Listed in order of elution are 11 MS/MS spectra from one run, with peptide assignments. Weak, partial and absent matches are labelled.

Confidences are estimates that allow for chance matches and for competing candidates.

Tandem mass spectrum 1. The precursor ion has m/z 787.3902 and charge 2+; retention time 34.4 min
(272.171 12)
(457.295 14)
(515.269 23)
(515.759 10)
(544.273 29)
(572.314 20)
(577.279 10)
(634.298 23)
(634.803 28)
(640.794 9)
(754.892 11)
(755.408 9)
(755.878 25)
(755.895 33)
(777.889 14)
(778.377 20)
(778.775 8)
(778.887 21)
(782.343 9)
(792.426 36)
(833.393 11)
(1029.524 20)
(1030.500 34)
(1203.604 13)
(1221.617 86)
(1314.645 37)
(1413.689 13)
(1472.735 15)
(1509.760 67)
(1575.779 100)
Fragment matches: 272.171: y2 | 457.295: y4 | 515.759: y9^2+ | 544.273: b6 | 572.314: y5 | 778.377: parent-H2O^2+ | 778.887: parent-NH3^2+ | 1030.500: y9 | 1314.645: y12 | 1472.735: y14
Interpretation: TGTGNLPVM[Oxidation]N[Deamidated]DGKPR
Conf.: tentative, 60%
Also possible: none in contention
Precursor neutral mass: 1572.766 Da

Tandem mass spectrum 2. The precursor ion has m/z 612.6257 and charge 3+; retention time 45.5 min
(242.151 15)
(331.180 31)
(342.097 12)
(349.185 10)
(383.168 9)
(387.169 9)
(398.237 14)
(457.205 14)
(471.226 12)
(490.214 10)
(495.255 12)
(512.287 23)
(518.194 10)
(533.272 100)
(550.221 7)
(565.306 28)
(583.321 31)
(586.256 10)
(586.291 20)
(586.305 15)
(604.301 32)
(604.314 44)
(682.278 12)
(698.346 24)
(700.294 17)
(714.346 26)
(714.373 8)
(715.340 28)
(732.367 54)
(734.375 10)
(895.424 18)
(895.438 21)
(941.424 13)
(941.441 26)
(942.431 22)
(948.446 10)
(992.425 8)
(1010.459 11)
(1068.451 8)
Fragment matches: 242.151: b2 | 331.180: y2-H2O | 349.185: y2 | 387.169: int. PSW[Oxidation] | 398.237: b4 | 495.255: b5-NH3 | 512.287: b5 | 533.272: y4 | 565.306: b6-H2O | 583.321: b6 | 586.305: y5-H2O | 604.314: y5 | 698.346: b7 | 714.346: y6-H2O | 715.340: y6-NH3 | 732.367: y6 | 895.438: y7 | 941.424: b9 | 1010.459: y8
Interpretation: IQVGNADQDYQAPSW[Oxidation]K
Conf.: leaning, 70%
Also possible: none in contention
Precursor neutral mass: 1834.855 Da

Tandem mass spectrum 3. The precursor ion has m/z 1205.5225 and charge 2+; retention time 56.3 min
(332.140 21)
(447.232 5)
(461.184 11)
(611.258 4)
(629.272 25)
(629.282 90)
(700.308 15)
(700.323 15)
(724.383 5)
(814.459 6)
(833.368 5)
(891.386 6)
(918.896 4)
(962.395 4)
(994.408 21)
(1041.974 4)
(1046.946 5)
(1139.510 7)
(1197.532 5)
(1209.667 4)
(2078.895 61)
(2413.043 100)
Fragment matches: 332.140: y3 | 447.232: b4 | 461.184: y4 | 611.258: y6-H2O | 629.282: y6 | 700.308: y7 | 833.368: b7 | 891.386: b16^2+ | 962.395: b8 | 1046.946: y19^2+ | 2078.895: b19
Interpretation: FLGEEEQEPEHQEGAAPAEPTD
Conf.: fairly confident, 90%
Also possible: none in contention
Matched intensity: 54% | From protein: Virion protein (A0A6M4B745) | Precursor neutral mass: 2409.030 Da

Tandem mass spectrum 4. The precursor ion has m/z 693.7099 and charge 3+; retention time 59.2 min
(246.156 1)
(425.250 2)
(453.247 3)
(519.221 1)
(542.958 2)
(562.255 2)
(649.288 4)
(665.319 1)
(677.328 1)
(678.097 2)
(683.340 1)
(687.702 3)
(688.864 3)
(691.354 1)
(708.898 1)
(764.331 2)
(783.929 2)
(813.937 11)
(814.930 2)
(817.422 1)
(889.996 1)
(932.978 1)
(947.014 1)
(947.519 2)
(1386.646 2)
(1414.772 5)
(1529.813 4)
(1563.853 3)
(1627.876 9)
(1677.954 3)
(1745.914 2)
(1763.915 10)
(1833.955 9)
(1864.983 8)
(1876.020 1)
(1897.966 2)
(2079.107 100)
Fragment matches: 246.156: y2 | 425.250: a4 | 453.247: b4 | 665.319: b6 | 687.702: parent-H2O^3+ | 813.937: y15^2+ | 817.422: b8-H2O | 932.978: y17^2+ | 1414.772: y13 | 1529.813: y14 | 1745.914: y16-H2O | 1763.915: y16 | 1833.955: b17 | 1864.983: y17 | 2079.107: parent
Interpretation: TLTHPN[Deamidated]GLVVERPVGFDAR
Conf.: fairly confident, 85%
Also possible: none in contention
Matched intensity: 76% | Precursor neutral mass: 2078.108 Da

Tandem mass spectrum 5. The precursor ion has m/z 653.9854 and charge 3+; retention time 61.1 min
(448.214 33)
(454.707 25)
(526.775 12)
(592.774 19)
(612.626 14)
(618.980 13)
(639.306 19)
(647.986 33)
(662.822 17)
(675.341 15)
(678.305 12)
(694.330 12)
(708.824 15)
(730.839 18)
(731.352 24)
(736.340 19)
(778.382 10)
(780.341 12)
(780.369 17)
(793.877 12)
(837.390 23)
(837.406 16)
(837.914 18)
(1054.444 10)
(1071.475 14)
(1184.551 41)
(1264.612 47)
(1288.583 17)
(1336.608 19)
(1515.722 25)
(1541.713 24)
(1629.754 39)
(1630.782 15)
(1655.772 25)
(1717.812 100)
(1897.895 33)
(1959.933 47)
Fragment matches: -
Interpretation: not identified
Precursor neutral mass: 1958.934 Da

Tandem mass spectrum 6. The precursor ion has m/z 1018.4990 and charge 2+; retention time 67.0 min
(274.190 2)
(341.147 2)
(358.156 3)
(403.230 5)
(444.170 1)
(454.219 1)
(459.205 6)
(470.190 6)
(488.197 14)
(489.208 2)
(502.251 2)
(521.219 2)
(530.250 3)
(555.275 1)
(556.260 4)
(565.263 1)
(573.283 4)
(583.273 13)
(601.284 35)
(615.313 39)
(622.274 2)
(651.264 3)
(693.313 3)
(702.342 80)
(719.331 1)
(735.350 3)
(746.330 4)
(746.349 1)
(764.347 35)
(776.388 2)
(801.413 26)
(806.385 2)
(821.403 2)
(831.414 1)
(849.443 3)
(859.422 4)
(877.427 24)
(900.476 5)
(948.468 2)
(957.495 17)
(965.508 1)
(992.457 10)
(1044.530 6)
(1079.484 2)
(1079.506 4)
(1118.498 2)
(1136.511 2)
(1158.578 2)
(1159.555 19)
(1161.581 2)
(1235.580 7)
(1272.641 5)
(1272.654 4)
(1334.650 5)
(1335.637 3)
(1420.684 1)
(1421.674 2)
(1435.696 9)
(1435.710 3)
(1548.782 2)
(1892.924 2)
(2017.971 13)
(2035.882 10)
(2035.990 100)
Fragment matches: 274.190: y2 | 341.147: b4-H2O | 403.230: y3 | 470.190: b5-H2O | 488.197: b5 | 583.273: b6-H2O | 601.284: b6 | 615.313: y5 | 702.342: y6 | 746.330: b7-H2O | 764.347: b7 | 801.413: y7 | 859.422: b8-H2O | 877.427: b8 | 900.476: y8 | 957.495: y9 | 992.457: b9 | 1044.530: y10 | 1079.484: b10 | 1118.498: b11-H2O | 1136.511: b11 | 1159.555: y11 | 1235.580: b12 | 1272.641: y12 | 1334.650: b13 | 1421.674: b14 | 1435.710: y13 | 1548.782: y14 | 2035.990: parent
Interpretation: AATDEIYIN[Deamidated]SGVVSPDEVR
Conf.: confident, 99%
Also possible: none in contention
Matched intensity: 82% | From protein: Uncharacterized protein (A0A6M4B9T0) | Precursor neutral mass: 2034.983 Da

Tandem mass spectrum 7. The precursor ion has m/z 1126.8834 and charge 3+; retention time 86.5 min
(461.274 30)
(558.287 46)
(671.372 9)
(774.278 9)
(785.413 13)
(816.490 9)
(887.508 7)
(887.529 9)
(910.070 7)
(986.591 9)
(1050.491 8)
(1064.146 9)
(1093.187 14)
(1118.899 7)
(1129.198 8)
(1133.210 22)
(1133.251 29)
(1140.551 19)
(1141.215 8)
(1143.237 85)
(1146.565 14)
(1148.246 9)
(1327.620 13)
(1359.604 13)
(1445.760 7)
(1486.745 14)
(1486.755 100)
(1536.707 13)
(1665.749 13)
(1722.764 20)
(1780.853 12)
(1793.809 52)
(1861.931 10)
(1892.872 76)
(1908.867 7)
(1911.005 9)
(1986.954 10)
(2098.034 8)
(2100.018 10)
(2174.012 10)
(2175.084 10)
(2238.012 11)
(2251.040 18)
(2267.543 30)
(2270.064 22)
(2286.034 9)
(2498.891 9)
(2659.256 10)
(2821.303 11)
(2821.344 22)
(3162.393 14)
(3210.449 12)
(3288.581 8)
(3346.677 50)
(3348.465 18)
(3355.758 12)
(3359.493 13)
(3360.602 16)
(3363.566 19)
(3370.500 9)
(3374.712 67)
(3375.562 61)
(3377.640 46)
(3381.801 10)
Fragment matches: -
Interpretation: unidentified
Precursor neutral mass: 3377.628 Da

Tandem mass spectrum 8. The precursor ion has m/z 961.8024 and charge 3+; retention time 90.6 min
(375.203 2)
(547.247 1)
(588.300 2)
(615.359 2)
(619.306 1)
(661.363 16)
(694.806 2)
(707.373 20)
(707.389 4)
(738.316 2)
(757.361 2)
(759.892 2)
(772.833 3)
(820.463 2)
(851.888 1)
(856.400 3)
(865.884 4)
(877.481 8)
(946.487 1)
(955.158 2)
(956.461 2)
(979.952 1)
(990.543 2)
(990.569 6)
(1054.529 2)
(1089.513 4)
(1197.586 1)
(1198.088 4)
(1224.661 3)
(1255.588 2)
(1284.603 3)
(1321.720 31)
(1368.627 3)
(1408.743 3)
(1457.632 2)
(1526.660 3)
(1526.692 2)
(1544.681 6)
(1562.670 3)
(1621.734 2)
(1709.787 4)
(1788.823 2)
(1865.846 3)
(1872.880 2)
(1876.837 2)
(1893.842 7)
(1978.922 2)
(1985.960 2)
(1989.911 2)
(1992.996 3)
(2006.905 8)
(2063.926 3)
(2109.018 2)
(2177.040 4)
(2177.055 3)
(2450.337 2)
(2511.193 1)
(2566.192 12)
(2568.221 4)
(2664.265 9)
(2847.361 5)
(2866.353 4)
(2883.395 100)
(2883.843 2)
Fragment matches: -
Interpretation: none found
Precursor neutral mass: 2882.385 Da

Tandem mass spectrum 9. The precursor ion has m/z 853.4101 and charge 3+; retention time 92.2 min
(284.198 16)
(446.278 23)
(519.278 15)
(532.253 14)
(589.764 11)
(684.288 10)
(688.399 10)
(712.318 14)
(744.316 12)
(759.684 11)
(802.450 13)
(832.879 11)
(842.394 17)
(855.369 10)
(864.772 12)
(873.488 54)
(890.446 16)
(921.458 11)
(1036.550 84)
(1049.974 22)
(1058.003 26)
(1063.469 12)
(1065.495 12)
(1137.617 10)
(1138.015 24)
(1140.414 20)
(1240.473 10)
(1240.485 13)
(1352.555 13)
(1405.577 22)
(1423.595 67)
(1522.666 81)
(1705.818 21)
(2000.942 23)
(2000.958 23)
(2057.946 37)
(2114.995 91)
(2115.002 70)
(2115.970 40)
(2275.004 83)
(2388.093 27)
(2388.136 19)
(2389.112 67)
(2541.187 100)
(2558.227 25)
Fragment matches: 284.198: b3 | 446.278: y3 | 688.399: y5 | 802.450: y6 | 873.488: y7 | 1036.550: y8 | 1058.003: y19^2+ | 1063.469: b11 | 1138.015: y20^2+ | 1405.577: b14-H2O | 1423.595: b14 | 1522.666: b15 | 2000.942: y17 | 2057.946: y18 | 2114.995: y19 | 2275.004: y20 | 2388.093: y21 | 2389.112: y21 iso1
Interpretation: GILC[Carbamidomethyl]GGPTDAVDMNVYANEIWLK plus a sodium ion in place of a proton (+21.982 Da), site not determined
Conf.: fairly confident, 90%
Also possible: none in contention
From protein: Uncharacterized protein (A0A6M4B9K2) | Precursor neutral mass: 2557.208 Da

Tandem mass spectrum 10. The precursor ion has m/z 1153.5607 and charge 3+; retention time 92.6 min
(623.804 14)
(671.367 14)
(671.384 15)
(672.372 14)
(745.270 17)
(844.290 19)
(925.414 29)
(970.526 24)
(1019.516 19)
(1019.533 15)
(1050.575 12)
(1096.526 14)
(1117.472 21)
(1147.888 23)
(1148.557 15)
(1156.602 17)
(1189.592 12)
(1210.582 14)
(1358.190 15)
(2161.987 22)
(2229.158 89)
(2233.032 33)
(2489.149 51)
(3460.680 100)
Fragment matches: 671.367: y7 | 672.372: y7 iso1 | 745.270: b7 | 970.526: y10 | 1117.472: b11
Interpretation: SADPQDMSTALGWSTSNVVNVAGQAADLPDAAVAK selected as M+1
Conf.: doubtful, 35%
Also possible: SADPQDMSTALGWSTSN[Deamidated]VVNVAGQAADLPDAAVAK (doubtful, 5%)
A deamidated peptide is hard to tell from a heavier isotope of the unmodified one.
Precursor neutral mass: 3457.660 Da (M+1 peak)

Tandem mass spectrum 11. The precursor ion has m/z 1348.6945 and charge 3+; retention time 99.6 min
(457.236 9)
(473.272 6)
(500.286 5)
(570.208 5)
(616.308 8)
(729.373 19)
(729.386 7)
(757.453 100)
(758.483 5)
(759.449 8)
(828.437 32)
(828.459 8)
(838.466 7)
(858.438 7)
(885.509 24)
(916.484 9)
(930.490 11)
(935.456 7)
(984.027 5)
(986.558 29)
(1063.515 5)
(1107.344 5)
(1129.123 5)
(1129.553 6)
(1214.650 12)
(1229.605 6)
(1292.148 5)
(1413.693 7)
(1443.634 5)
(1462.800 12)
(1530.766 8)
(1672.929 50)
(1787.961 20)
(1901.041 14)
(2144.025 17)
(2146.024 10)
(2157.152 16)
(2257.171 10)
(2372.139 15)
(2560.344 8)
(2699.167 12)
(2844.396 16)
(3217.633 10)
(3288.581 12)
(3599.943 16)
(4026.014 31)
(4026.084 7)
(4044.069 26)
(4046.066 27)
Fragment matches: 457.236: int. TVQQ | 473.272: int. PIYV | 729.373: b8 | 757.453: y7 | 828.437: b9 | 828.459: y15-NH3^2+ | 885.509: y8 | 986.558: y9 | 1214.650: y22^2+ | 1229.605: b13 | 1462.800: y13 | 1672.929: y15 | 1787.961: y16 | 1901.041: y17 | 2144.025: b22 | 2157.152: y19 | 2372.139: b24 | 2844.396: b28 | 4044.069: parent
Interpretation: SAVTEGALVTN[Deamidated]GQANAMATVQQLDPIYVDVTQPSTALLR
Conf.: fairly confident, 85%
Also possible: none in contention
Matched intensity: 61% | Precursor neutral mass: 4043.062 Da

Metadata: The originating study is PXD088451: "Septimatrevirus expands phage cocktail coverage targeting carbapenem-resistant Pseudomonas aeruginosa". Septimatrevirus and Pbunavirus phages were isolated and characterized for host range against carbapenem-resistant Pseudomonas aeruginosa, cytotoxicity and cocktail stability. Proteomics was used to characterize a purified phage preparation (virion proteins); a single run is deposited. Proteins were subjected to digestion with trypsin. Run on timsTOF HT.